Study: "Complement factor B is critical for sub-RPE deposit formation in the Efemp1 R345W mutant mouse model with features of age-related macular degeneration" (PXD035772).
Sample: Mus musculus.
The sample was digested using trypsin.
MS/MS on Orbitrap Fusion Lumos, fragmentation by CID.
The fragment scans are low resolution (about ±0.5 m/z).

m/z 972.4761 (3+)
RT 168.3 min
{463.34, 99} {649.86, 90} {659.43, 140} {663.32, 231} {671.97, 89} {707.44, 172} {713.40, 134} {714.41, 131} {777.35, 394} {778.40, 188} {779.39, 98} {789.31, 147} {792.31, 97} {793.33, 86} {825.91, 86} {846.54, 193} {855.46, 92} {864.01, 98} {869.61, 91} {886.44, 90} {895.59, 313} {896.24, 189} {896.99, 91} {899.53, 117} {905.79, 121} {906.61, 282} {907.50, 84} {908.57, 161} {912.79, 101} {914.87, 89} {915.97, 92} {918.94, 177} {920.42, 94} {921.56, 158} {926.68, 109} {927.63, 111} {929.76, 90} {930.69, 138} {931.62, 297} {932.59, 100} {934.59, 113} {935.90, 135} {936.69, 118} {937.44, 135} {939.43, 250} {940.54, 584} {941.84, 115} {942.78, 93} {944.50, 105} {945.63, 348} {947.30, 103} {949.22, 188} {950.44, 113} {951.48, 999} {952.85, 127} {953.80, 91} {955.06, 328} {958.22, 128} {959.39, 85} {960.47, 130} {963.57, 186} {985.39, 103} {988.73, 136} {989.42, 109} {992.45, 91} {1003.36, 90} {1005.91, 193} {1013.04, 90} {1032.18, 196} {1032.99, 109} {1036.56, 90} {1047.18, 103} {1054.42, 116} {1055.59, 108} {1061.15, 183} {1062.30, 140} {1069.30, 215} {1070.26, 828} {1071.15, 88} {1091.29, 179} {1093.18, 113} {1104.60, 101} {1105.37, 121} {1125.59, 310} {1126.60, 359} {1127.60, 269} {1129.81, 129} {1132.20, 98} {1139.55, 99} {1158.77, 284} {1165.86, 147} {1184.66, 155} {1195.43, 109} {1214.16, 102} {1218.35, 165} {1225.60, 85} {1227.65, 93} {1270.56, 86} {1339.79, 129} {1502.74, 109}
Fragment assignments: 463.34 = y2 +SK[TMT6plex], 663.32 = y4 +SL, 792.31 = y5 +E, 939.43 = y6 +F, 1054.42 = y7 +D, 1125.59 = y8 +A, 1339.79 = y10 +N[Deamidated]V, 1502.74 = y11 +Y, 906.61 = y14++ +THA, 1070.26 = y17++ +PDD, 777.35 = b5, 989.42 = b7 +PD, 671.97 = b10++ +DTH, 707.44 = b11++ +A, 846.54 = b13++ +YN[Deamidated], 895.59 = b14++ +V, 931.62 = b15++ +A, 1126.60 = b18++ +DFE, 955.06 = y15-H2O++, 1270.56 = b21++ or y21++, 778.40 = b5 M+1
Top candidate: [TMT6plex]-M[Oxidation]IATDPDDTHAYN[Deamidated]VADFESLSK[TMT6plex] (0.80); [TMT6plex]-M[Oxidation]IATDPDDTHAYNVADFESLSK[TMT6plex] with an M+1 precursor (0.10)
Precursor neutral mass: 2914.406 Da